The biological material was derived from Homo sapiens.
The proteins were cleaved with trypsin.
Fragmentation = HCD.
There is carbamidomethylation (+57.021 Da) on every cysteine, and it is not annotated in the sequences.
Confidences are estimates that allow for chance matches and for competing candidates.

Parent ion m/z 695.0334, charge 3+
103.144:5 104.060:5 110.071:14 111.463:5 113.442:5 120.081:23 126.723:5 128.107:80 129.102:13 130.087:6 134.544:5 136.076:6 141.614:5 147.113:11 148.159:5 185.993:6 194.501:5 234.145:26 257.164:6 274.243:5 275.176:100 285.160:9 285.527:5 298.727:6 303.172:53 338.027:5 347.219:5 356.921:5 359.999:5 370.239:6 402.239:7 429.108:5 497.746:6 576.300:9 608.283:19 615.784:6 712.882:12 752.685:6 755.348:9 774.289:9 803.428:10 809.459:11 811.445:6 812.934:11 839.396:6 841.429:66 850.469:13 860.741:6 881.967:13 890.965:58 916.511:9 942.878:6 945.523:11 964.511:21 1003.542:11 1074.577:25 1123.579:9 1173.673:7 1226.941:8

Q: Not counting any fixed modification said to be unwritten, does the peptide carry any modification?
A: Yes. To report: acetylation on the N-terminus.

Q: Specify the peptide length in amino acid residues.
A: 19 residues.

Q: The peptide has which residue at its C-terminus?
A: Lysine [K].

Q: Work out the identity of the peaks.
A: [(275.176, "a2"), (128.107, "a1"), (841.429, "y16^2+"), (890.965, "y17^2+"), (303.172, "b2"), (234.145, "y2"), (1074.577, "y10"), (120.081, "F immonium"), (110.071, "H immonium"), (881.967, "y17-18^2+"), (129.102, "y1-18"), (712.882, "y13^2+"), (1003.542, "y9"), (147.113, "y1"), (803.428, "y7"), (285.160, "b2-18"), (576.300, "y5"), (916.511, "y8"), (402.239, "b3"), (130.087, "y1-17")]

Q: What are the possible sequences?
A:
  [Acetyl]-LFVGAENHVASLNLDNISK (prob. 0.99)

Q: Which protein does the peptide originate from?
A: Semaphorin-3B (SEMA3B, Q13214), residues 67 to 85.